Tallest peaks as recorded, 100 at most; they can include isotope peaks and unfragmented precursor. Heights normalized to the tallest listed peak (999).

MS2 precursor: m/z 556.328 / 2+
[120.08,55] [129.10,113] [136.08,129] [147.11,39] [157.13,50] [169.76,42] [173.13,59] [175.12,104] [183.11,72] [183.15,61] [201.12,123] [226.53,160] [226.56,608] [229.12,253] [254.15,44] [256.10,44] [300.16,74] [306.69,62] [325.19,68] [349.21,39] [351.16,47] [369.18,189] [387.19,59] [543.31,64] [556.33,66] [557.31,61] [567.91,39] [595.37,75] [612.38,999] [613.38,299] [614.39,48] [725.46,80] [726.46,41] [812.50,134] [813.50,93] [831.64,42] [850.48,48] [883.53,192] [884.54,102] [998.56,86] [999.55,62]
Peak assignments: 175.12 (y1), 612.38 (y5), 306.69 (y5^2+), 725.46 (y6), 812.50 (y7), 883.53 (y8), 998.56 (y9), 229.12 (b2), 300.16 (b3), 387.19 (b4), 369.18 (b4-H2O), 201.12 (a2), 556.33 (p^2+), 325.19 (int(PLN)), 613.38 (y5 iso1), 614.39 (y5 iso2), 726.46 (y6 iso1), 813.50 (y7 iso1), 884.54 (y8 iso1)
Rank 1: LDASIPLNLR
Confidence in the match: 99%
PTMs: none
Chemical formula: C49H86N14O15
Bonds covered: 6 of 9
Residues whose order the peaks leave open: P6-L9

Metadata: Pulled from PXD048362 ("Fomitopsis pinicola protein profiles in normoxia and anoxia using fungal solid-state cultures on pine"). The analysed material came from Fomitopsis pinicola. Shotgun proteomics compared the brown-rot fungus Fomitopsis pinicola grown in solid-state culture on pine wood under normoxia (air) and anoxia (nitrogen). The aim was to characterise the molecular changes, including wood-degrading enzymes, induced by each atmosphere. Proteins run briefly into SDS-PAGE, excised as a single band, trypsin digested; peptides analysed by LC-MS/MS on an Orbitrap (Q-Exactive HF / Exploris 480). Digested with trypsin. Data were collected on Orbitrap Exploris 480.